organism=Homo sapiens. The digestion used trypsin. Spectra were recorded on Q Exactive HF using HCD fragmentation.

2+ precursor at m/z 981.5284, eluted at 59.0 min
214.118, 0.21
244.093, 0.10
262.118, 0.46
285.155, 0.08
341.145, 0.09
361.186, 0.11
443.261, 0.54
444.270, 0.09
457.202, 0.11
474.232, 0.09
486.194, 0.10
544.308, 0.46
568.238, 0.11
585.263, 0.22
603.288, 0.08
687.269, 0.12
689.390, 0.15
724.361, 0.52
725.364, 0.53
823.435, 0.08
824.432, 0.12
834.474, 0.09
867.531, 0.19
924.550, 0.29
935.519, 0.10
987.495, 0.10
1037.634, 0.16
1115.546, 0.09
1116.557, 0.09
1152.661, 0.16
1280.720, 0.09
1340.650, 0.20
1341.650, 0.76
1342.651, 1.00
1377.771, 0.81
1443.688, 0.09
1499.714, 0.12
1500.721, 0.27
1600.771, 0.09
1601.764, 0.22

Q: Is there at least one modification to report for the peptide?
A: None.

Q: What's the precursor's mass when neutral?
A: 1961.042 Da [(m/z − 1.00728) × 2].

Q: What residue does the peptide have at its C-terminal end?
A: K (lysine).

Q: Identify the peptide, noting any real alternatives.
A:
- VNAGDQPGADLGPLITPQAK [high, 90%]

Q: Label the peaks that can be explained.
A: b(2) = 214.118; int(AGD) = 244.093; b(3) = 285.155; int(DQP) = 341.145; y(4) = 443.261; b(5) = 457.202; y(5) = 544.308; b(6)-NH3 = 568.238; b(6) = 585.263; y(14)++ = 689.390; y(8) = 867.531; y(9) = 924.550; y(10) = 1037.634; y(11) = 1152.661; y(13) = 1280.720; y(14) = 1377.771
Probable second peptide in the scan: FNVTGTPEQYVPYSTTR (2+, m/z 980.48): b(2) = 262.118; b(3) = 361.186; y(6) = 724.361; y(7) = 823.435; y(11) = 1340.650